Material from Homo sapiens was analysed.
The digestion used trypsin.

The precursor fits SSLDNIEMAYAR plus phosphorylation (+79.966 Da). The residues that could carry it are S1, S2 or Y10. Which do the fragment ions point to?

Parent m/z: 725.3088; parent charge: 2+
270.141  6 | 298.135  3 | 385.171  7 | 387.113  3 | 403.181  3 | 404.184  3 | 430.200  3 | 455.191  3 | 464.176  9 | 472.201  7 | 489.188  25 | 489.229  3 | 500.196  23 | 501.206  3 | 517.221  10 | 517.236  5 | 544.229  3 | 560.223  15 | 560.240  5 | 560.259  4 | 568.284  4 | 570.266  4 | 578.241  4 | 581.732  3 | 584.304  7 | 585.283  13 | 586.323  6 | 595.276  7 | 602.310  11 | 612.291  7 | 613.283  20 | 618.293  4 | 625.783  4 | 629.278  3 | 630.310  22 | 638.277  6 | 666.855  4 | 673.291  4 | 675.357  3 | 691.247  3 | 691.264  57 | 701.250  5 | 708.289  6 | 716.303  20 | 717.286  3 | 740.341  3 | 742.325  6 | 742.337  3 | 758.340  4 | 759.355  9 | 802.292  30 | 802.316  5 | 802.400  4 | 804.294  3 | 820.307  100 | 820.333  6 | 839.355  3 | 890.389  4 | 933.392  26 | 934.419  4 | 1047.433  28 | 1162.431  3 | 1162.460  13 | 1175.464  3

It is on Y10, making the peptide SSLDNIEMAY(+79.97)AR. y5+ at 691.264, y6+ at 820.307 and y8+ at 1047.433: consistent with Y10, not with S2. ion(s): y5+ at 691.264, y6+ at 820.307 and y8+ at 1047.433 | fits: Y10 | does not fit: S1.

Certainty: 99%
Assigned peaks: y3+ = 489.188 | y4+ = 560.223 | y5+ = 691.264 | y6+ = 820.307 | y7+ = 933.392 | y8+ = 1047.433 | y9+ = 1162.460 | y9++ = 581.732 | y10++ = 638.277 | b4+ = 403.181 | b5+ = 517.221 | b6+ = 630.310 | b7+ = 759.355 | b8+ = 890.389 | y6-H2O+ = 802.292 | y10-H2O++ = 629.278 | b3-H2O+ = 270.141 | b4-H2O+ = 385.171 | b5-NH3+ = 500.196 | b6-H2O+ = 612.291 | b6-NH3+ = 613.283 | b7-NH3+ = 742.325 | a5+ = 489.229 | a6+ = 602.310 | precursor-H2O++ = 716.303 | DNIE internal = 472.201